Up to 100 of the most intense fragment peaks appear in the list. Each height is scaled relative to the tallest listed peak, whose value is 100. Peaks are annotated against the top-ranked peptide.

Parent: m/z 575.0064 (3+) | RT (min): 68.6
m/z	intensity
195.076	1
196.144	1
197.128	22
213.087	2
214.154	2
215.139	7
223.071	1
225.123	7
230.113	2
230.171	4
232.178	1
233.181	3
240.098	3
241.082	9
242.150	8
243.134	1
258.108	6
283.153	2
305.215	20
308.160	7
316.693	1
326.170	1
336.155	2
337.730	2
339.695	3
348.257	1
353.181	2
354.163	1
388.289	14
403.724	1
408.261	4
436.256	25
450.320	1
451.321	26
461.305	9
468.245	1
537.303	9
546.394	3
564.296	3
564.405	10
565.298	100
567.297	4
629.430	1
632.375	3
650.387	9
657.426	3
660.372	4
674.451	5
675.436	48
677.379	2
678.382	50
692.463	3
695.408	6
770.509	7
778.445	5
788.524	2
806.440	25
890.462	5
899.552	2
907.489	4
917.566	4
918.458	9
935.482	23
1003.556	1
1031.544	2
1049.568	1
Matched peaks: [(565.298, "b2"), (678.382, "b3"), (675.436, "y3"), (451.321, "y1"), (436.256, "b1"), (806.440, "b4"), (935.482, "b5"), (197.128, "int(IQ(-17.03)-CO)"), (305.215, "cleaved tag"), (564.405, "y2"), (650.387, "a3"), (537.303, "a2"), (918.458, "b5-NH3"), (242.150, "int(IQ)"), (770.509, "y4-H2O"), (215.139, "int(EI-CO)"), (225.123, "int(IQ(-17.03))"), (258.108, "int(QE)"), (778.445, "a4"), (917.566, "y5"), (907.489, "a5"), (408.261, "a1"), (660.372, "b3-H2O"), (546.394, "y2-H2O"), (240.098, "int(QE-H2O)"), (657.426, "y3-H2O"), (788.524, "y4"), (214.154, "int(IQ-CO)"), (899.552, "y5-H2O"), (230.113, "int(QE-CO)"), (1031.544, "b6-NH3"), (243.134, "int(EI)")]
Putative peptide: (+304.21)-MEIQEIQ(-17.03)LK(+304.21)
Confidence: possible, 50%
Alternative assignments: (+304.21)-MELQEIQ(-17.03)LK(+304.21) (unlikely, 5%)
I/L variants: identical fragment masses.
Measured neutral mass: 1721.997 Da

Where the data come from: Material from Homo sapiens was analysed. Recorded for this sample: material: cells. The enzyme used for digestion was trypsin. Fragmentation used: HCD.